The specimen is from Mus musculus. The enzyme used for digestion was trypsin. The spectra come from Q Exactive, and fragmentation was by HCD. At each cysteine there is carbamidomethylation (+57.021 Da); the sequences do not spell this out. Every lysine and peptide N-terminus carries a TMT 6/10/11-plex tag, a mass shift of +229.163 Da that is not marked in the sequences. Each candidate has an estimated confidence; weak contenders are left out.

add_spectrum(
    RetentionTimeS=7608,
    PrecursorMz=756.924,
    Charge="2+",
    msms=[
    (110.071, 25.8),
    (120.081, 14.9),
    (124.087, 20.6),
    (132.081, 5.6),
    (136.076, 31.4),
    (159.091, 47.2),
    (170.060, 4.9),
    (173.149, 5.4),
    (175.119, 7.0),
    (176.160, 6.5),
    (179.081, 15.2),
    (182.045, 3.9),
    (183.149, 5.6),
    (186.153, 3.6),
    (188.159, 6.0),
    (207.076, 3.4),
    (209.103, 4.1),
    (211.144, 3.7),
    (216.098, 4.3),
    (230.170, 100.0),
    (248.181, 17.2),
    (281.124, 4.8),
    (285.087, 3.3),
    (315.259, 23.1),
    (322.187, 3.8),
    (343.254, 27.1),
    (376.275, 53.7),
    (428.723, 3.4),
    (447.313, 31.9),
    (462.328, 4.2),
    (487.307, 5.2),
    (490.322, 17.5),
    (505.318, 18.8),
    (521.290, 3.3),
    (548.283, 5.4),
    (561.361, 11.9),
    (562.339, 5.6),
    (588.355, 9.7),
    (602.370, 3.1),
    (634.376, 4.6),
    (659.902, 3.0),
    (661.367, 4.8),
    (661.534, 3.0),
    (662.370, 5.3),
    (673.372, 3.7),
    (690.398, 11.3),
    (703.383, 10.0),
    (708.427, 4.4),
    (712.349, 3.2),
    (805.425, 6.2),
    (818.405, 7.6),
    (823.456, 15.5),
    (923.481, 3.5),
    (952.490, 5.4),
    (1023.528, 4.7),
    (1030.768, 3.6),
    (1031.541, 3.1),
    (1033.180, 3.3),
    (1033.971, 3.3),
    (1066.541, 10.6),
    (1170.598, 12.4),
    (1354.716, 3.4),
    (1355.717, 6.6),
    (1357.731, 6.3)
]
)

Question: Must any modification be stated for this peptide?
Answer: Modifications to report: none.

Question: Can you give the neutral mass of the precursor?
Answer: That works out to 1511.833 Da: (m/z − 1.00728) × 2.

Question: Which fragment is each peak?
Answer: y1 = 376.275, y2 = 447.313, y3 = 562.339, y4 = 690.398, y5 = 805.425, y6 = 952.490, y7 = 1023.528, y8 = 1170.598, b1 = 343.254, b2 = 490.322, b3 = 561.361, b4 = 708.427, b5 = 823.456, b7 = 1066.541, y4-NH3 = 673.372, a1 = 315.259, a2 = 462.328, imm. F = 120.081, tag ion = 230.170

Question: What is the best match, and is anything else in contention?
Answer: IFAFDQDAK
ID confidence: confident